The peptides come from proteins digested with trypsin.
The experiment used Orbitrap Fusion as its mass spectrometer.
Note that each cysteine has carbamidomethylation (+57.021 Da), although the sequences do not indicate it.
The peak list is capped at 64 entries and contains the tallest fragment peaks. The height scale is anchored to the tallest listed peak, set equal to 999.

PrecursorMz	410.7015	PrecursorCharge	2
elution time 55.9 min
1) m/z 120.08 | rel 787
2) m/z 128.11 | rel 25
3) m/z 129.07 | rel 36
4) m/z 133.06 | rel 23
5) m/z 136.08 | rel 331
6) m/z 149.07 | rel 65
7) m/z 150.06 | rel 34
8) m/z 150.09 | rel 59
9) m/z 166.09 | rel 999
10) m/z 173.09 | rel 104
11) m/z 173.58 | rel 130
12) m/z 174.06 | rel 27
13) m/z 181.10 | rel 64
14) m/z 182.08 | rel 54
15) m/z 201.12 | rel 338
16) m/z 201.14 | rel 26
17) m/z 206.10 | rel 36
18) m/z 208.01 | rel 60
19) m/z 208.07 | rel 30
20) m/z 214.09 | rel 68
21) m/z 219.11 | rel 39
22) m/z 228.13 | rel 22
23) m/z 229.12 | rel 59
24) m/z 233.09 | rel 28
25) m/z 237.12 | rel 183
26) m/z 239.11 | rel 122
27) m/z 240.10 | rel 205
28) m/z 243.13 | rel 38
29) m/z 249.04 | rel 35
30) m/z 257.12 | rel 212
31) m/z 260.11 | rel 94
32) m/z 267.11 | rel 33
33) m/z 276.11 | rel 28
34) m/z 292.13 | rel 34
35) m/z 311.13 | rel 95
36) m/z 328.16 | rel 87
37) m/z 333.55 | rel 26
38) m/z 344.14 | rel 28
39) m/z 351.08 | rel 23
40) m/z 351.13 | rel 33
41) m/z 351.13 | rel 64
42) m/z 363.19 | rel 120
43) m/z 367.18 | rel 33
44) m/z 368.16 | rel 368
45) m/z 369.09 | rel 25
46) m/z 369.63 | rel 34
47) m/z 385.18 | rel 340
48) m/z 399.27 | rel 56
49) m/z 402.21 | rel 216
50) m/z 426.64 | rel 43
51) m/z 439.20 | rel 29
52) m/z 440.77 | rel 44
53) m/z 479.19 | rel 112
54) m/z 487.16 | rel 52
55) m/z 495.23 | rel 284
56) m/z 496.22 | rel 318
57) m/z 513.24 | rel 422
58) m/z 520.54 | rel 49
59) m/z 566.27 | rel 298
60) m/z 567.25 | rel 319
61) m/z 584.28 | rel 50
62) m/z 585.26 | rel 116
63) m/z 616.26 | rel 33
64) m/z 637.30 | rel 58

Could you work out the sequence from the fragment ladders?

Precursor (2+) at m/z 410.7015: neutral mass 819.388 Da.

Starting from a proton (1.007), the b series reads from the N-terminus:
b2 257.12: +256.11 = maybe Q + Q
b3 385.18: +128.06 = Q
b4 513.24: +128.06 = Q
b5 584.28: +71.04 = A
Gap from the last b ion to MH+ - H2O: 218.11 = a gap (could be A + F, in either order)

From these steps alone: <256.11>QQA<218.11>.

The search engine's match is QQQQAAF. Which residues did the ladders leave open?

256.11 = QQ (calculated 256.117)
218.11 = AF (calculated 218.106)
Total: 819.388 Da calculated, 819.388 Da from the precursor.

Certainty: 98%
Fragment assignments:
120.08  Imm-F
166.09  y1
219.11  y2-H2O
237.12  y2
239.11  b2-H2O
240.10  b2-NH3
257.12  b2
328.16  internal QQA
367.18  b3-H2O
368.16  b3-NH3
385.18  b3
495.23  b4-H2O
496.22  b4-NH3
513.24  b4
566.27  b5-H2O
567.25  b5-NH3
584.28  b5
637.30  b6-H2O